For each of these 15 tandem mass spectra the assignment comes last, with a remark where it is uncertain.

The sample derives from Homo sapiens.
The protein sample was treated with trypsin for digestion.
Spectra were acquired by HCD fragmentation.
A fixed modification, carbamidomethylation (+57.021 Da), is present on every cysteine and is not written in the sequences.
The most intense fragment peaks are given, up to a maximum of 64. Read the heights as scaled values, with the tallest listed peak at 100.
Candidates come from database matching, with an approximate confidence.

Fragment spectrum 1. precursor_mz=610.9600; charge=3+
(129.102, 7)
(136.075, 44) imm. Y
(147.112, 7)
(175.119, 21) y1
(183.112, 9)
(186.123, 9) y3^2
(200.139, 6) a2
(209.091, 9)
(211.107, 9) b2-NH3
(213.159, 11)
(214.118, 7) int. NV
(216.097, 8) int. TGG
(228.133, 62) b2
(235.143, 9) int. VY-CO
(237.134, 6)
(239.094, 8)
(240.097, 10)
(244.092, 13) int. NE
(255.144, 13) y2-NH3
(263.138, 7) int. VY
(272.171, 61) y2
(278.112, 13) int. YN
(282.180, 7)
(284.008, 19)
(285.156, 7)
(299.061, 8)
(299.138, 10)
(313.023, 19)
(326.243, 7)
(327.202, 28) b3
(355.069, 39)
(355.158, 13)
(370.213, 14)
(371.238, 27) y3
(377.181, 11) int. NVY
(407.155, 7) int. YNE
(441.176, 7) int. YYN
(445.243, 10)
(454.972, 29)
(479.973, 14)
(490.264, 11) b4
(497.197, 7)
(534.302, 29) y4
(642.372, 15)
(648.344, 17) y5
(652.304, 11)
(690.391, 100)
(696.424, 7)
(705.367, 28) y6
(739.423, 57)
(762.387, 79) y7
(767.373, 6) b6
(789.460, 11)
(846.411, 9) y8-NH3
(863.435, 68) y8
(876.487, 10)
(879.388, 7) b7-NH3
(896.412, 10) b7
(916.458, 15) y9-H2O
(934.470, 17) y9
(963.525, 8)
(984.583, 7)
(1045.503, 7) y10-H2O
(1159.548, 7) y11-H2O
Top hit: INVYYNEATGGNYVPR via the M+1 peak
Assignment confidence: good
Elemental formula: C82H120N22O26 | Species: Homo sapiens

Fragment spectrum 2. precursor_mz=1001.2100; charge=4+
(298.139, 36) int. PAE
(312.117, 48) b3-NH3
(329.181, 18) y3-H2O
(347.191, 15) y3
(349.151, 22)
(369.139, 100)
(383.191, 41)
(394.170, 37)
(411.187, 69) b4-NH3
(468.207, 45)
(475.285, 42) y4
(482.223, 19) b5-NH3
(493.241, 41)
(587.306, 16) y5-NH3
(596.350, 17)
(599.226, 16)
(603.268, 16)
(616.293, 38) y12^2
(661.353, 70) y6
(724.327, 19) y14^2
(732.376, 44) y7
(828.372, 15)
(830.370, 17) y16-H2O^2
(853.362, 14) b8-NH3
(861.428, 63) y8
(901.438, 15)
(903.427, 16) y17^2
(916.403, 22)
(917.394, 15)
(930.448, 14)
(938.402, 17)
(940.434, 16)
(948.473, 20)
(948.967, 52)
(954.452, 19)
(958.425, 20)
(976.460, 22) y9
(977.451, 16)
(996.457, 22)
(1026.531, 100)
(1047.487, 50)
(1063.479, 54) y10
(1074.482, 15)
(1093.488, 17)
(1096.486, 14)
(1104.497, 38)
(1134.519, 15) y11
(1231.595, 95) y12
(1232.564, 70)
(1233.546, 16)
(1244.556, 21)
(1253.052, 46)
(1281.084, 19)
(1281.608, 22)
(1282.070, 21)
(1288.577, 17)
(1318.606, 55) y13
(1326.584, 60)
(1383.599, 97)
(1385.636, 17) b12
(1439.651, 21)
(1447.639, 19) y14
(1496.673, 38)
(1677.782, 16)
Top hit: QAEVANQETK[Acetyl]EDLPAENGETKTEESPASDEAGEKEAK
Assignment confidence: tentative
Other candidates: QAEVANQETKEDLPAENGETK[Acetyl]TEESPASDEAGEKEAK [speculative]; [Acetyl]-QAEVANQETKEDLPAENGETKTEESPASDEAGEKEAK [speculative]
The site of the modification is ambiguous.
Species: Homo sapiens

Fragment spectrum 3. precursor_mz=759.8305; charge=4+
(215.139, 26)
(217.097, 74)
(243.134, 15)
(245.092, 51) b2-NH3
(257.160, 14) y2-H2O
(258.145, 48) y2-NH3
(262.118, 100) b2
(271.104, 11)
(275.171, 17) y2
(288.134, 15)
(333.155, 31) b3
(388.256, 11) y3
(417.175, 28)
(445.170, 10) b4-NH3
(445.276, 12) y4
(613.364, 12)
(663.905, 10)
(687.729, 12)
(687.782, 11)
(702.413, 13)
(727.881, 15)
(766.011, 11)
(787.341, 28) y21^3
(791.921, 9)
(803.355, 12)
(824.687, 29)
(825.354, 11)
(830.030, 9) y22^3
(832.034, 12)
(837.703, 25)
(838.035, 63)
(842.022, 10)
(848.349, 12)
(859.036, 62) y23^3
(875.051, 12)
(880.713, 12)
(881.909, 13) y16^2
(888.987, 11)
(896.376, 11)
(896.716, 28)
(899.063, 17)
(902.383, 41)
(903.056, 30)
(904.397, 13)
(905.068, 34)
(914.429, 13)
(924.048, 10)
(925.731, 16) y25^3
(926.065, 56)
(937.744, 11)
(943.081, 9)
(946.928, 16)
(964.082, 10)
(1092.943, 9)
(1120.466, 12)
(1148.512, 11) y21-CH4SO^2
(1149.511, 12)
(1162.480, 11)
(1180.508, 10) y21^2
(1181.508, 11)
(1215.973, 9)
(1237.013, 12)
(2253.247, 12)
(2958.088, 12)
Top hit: FNAESQGCNHEEDAGVRCNTPAM[Oxidation]GLQK
Assignment confidence: good
Elemental formula: C121H190N40O46S3 | Species: Homo sapiens

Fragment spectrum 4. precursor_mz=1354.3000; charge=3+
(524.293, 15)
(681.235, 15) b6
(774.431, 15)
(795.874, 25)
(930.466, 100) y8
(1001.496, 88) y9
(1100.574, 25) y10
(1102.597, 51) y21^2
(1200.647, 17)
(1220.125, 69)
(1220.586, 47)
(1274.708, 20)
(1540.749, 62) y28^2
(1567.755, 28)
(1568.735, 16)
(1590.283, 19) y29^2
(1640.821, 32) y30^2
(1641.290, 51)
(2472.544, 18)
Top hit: DAYGNCVTVCNMENLDPLGIHTGESIVVAPSQTLNDR via the M+1 peak
Assignment confidence: tentative

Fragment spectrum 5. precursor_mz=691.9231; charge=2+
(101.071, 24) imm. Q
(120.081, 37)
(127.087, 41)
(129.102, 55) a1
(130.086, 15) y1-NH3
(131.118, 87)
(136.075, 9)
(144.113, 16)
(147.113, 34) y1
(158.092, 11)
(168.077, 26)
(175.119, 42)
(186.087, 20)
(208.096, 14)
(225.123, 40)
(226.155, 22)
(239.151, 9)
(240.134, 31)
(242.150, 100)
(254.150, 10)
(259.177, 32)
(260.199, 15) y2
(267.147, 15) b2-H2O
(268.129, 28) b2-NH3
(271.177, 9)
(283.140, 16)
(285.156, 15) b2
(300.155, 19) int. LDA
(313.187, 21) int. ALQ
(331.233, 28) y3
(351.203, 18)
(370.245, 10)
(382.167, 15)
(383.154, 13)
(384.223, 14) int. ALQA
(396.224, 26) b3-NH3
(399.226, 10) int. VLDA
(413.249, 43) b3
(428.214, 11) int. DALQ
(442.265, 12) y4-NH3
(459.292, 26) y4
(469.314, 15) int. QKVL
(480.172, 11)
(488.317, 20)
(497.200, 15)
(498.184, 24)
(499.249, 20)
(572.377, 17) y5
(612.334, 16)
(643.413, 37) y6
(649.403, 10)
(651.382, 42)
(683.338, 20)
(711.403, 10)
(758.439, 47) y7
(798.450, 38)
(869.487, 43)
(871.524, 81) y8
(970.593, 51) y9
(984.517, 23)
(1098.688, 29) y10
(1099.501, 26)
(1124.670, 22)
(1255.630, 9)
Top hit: [Carbamyl]-LQKVLDALQAIK
Assignment confidence: firm
Elemental formula: C62H111N17O18 | Species: Homo sapiens

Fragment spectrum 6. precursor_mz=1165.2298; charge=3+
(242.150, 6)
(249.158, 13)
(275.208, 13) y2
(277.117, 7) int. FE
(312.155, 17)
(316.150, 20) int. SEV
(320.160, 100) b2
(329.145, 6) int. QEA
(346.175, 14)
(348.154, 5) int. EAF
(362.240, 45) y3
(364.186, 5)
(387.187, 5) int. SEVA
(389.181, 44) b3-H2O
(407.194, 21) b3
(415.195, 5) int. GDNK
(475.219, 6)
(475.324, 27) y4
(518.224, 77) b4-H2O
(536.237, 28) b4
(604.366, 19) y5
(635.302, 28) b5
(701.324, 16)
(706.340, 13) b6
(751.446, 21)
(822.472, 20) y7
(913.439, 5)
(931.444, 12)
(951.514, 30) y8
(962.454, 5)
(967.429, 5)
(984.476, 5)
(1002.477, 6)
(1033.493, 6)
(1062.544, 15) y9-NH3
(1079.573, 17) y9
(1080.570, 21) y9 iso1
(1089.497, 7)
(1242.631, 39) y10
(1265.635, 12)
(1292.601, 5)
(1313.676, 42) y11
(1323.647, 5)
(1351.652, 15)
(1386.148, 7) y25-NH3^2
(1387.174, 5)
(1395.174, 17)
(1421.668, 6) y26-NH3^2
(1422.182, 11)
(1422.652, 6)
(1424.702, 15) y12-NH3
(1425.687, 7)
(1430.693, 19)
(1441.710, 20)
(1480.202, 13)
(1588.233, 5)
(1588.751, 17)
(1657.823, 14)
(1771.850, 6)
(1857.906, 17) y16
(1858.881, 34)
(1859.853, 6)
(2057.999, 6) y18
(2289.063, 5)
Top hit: [Carbamyl]-YLSEVASGDNKQTTVSNSQQAYQEAFEISKK
Assignment confidence: firm
Elemental formula: C149H233N41O56 | Species: Homo sapiens

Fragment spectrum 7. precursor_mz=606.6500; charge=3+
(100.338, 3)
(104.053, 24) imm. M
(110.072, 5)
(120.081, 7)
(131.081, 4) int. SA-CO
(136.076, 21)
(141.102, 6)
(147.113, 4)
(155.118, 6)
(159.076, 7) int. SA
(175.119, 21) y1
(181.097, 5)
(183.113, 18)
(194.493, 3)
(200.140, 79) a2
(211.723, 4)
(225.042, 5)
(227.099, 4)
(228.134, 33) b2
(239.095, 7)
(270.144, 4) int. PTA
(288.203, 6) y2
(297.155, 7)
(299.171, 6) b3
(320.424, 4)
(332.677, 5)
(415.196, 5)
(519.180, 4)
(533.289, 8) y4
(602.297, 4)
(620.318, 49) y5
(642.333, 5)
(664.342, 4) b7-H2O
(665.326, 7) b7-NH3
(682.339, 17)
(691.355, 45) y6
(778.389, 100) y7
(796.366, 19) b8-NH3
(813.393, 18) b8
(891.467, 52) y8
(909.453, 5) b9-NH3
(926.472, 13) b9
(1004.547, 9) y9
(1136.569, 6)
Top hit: NIANPTAMLLSASNMLR via the M+1 peak
Assignment confidence: good
Elemental formula: C76H133N23O24S2 | Species: Homo sapiens

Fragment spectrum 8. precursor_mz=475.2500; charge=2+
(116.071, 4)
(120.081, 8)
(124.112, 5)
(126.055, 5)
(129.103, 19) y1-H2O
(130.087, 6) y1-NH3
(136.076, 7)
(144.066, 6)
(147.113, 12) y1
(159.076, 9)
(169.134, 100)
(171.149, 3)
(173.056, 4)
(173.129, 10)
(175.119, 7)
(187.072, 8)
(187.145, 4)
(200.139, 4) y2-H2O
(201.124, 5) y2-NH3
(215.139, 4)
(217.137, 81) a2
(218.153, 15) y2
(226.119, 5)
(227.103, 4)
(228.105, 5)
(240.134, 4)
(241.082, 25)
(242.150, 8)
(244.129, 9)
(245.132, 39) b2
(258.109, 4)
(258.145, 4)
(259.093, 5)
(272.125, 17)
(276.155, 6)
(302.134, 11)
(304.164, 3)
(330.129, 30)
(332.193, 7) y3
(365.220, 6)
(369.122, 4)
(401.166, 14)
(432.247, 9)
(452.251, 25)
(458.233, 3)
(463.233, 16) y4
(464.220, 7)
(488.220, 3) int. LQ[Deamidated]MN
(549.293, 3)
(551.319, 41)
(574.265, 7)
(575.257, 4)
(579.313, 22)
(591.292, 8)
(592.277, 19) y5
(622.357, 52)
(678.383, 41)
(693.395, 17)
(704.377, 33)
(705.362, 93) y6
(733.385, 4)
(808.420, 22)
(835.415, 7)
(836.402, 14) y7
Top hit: LMLQ[Deamidated]MNAK
Assignment confidence: fair
Other candidates: LMLQMN[Deamidated]AK [speculative]
The site of the modification is ambiguous.
Species: Homo sapiens

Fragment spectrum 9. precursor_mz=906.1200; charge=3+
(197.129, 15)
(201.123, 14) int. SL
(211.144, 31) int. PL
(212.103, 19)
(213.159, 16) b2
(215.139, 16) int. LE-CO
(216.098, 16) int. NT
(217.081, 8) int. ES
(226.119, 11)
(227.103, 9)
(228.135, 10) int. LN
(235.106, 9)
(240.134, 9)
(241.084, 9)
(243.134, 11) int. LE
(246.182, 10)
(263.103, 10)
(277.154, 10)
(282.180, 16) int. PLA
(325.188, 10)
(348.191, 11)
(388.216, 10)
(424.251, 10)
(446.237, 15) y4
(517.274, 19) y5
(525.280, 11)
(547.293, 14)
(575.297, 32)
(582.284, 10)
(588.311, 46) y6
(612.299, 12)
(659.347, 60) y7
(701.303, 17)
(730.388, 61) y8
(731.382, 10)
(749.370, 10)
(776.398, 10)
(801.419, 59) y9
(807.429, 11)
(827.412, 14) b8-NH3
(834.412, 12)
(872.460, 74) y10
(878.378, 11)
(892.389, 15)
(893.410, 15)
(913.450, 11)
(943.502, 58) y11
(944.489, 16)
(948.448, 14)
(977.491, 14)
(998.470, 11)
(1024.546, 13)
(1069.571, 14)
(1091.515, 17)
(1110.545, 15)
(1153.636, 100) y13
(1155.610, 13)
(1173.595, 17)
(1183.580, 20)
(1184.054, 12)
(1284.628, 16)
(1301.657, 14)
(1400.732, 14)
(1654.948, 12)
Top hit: VLNTSSLESATDEAGSPLAAAAAAAAAER via the M+1 peak
Assignment confidence: good
Elemental formula: C112H187N33O45 | Species: Homo sapiens

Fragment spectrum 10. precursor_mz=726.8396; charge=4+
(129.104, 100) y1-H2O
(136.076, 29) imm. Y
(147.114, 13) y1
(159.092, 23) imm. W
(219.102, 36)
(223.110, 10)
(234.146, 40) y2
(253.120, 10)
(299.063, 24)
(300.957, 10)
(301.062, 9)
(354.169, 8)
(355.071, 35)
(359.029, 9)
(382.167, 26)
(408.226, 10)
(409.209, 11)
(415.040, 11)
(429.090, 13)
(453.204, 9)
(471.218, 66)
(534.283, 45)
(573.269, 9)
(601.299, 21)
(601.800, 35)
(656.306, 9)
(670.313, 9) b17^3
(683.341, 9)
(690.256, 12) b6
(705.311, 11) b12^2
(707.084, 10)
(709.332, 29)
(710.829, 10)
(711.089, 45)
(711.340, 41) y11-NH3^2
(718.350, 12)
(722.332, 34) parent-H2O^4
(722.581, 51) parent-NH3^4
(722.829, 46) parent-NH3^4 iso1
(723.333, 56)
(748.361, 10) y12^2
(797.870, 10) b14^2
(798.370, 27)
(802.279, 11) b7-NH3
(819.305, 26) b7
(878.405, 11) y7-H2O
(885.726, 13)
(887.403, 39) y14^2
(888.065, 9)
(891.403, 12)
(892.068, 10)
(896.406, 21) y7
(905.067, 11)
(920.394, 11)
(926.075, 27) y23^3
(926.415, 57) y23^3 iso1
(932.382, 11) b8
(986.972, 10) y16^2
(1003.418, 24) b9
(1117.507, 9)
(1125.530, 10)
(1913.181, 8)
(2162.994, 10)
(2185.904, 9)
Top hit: KDDTDDEIAKYDGKWEVEEM[Oxidation]KESK
Assignment confidence: good
Elemental formula: C123H190N30O49S | Species: Homo sapiens

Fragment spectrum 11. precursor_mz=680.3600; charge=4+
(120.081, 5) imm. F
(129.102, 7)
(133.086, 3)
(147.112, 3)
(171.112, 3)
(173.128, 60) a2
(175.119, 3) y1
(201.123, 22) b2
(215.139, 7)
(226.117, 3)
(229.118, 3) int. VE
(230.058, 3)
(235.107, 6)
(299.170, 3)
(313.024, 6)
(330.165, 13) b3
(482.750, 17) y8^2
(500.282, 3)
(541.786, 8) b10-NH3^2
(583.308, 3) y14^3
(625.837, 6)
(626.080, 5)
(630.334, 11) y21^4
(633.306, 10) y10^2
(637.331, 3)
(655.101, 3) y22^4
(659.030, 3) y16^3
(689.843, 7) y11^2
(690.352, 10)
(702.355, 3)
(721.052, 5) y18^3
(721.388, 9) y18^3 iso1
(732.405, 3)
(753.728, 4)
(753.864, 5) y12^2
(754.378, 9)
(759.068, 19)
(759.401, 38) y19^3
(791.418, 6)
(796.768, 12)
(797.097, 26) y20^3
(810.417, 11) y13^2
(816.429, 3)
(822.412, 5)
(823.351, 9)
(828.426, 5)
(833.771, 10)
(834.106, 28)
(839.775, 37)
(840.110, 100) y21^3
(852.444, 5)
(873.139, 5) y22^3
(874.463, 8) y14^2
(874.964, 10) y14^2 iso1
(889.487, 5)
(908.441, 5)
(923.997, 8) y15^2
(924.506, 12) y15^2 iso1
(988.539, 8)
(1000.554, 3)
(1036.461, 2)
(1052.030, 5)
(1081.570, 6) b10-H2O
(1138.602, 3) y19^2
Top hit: TVEIN[Deamidated]GEKVKLQIWDTAGQERFR
Assignment confidence: good
Elemental formula: C120H192N34O38

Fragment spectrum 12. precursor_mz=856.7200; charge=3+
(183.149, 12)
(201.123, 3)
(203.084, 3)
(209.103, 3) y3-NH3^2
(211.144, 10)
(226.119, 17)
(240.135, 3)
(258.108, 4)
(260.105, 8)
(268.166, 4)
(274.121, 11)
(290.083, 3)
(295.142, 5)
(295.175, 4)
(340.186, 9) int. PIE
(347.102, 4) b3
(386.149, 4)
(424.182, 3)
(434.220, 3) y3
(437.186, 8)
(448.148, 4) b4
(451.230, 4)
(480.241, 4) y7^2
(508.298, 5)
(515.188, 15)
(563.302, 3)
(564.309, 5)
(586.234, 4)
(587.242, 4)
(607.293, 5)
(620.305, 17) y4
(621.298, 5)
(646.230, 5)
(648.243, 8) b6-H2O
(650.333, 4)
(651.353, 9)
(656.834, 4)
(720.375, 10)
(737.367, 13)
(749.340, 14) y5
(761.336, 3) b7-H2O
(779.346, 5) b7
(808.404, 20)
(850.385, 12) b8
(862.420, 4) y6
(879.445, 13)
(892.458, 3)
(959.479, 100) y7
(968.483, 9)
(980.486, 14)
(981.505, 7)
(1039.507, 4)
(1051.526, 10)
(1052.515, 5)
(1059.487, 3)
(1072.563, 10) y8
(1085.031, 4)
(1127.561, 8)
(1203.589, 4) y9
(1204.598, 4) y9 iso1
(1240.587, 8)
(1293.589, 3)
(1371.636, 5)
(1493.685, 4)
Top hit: CGETAFIAPQ[Deamidated]CEMIPIEWVCR
Assignment confidence: tentative
Other candidates: CGETAFIAPQCEMIPIEWVCR via the M+1 peak [tentative]
Either deamidation, or the instrument picked a heavier isotope.
Species: Homo sapiens

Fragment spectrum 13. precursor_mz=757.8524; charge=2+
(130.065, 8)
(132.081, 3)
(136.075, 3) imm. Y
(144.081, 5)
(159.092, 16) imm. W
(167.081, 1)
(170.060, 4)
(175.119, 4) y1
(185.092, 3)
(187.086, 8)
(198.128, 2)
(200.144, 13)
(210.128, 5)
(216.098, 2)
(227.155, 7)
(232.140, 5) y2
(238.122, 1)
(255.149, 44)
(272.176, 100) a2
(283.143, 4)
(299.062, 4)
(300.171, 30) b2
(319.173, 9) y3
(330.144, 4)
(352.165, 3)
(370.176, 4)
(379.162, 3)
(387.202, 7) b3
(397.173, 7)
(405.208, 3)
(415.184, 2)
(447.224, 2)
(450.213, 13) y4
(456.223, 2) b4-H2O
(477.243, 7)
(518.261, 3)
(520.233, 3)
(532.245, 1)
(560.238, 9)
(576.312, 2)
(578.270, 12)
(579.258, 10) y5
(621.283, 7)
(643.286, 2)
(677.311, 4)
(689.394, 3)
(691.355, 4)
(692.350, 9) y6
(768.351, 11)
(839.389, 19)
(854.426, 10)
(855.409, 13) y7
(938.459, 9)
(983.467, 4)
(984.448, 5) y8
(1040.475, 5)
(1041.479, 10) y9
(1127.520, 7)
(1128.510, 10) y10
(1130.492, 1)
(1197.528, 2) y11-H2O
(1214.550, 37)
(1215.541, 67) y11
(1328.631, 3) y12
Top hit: WISSGEYIQ[Deamidated]MSGR
Assignment confidence: firm
Elemental formula: C66H99N17O22S | Species: Homo sapiens

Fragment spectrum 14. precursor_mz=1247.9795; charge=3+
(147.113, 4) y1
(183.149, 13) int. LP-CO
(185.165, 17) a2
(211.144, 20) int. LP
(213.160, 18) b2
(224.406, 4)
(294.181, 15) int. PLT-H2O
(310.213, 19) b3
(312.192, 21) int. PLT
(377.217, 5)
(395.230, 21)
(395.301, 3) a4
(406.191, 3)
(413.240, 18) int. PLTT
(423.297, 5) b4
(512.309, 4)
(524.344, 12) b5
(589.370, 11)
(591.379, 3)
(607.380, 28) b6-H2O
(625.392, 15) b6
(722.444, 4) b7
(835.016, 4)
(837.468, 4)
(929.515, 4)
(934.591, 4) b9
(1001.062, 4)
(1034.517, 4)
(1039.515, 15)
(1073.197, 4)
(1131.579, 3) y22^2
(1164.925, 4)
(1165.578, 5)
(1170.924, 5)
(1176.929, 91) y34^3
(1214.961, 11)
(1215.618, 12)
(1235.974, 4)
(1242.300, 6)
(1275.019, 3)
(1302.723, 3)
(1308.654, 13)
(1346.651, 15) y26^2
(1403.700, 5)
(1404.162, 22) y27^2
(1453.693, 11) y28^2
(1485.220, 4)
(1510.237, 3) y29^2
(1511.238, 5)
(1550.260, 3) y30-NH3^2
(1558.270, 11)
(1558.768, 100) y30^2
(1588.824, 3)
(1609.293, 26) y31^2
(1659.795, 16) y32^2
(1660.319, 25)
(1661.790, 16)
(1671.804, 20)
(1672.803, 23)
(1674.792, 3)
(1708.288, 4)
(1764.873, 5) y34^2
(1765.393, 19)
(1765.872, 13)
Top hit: VLPLTTPLVDGEDESSSGASVVAIDNKIEQAMDLVK via the M+1 peak
Assignment confidence: good
Elemental formula: C161H270N40O59S | Species: Homo sapiens

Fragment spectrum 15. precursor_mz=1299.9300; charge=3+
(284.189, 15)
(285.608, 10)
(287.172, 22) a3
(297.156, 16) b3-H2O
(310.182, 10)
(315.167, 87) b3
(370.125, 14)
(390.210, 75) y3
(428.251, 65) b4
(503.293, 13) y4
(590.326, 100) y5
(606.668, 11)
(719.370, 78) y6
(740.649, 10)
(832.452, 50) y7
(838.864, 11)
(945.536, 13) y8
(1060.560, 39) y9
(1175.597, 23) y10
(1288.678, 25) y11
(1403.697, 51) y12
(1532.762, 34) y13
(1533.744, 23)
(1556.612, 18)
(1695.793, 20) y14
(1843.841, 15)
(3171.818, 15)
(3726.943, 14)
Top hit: NTVIPLQQGEEEEEEEEAFYEDLDDILESITNR via the M+1 peak
Assignment confidence: good
Elemental formula: C166H254N40O68 | Species: Homo sapiens